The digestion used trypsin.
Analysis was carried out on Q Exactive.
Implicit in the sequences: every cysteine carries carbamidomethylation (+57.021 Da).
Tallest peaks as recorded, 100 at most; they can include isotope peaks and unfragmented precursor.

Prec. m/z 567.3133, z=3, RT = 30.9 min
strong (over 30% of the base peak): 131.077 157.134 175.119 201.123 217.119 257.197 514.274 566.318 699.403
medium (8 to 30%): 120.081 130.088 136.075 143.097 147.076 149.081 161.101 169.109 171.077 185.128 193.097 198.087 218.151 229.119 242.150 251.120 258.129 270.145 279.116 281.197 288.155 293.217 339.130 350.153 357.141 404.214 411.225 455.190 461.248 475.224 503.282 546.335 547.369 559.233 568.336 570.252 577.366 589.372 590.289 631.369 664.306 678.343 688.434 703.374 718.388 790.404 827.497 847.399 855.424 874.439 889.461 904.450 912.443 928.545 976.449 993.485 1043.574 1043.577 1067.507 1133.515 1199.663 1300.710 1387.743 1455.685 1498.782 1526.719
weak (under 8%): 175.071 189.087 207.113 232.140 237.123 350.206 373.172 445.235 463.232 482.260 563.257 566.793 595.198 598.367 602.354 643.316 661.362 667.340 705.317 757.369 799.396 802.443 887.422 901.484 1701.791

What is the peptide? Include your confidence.
ALQSTGVDTKPVVDAAK
Conf.: 99%

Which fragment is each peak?
130.088: y1-NH3, 157.134: a2, 185.128: b2, 201.123: y2-NH3, 218.151: y2, 350.206: y7 2+, 373.172: internal-TGVD, 404.214: y4, 411.225: internal-PVVD, 482.260: internal-PVVDA, 503.282: y5, 602.354: y6, 699.403: y7, 827.497: y8, 855.424: b9-H2O, 928.545: y9, 1043.574: y10, 1199.663: y12, 1300.710: y13, 1387.743: y14, 1498.782: y15-NH3

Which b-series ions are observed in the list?
b2.

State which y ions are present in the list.
y2, y4, y5, y6, y7, y8, y9, y10, y12, y13 and y14.

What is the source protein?
Rhodanese domain-containing protein (LOC112291749, A0A2K1JG14, Physcomitrium patens), residues 157 to 173.

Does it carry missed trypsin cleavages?
Zero.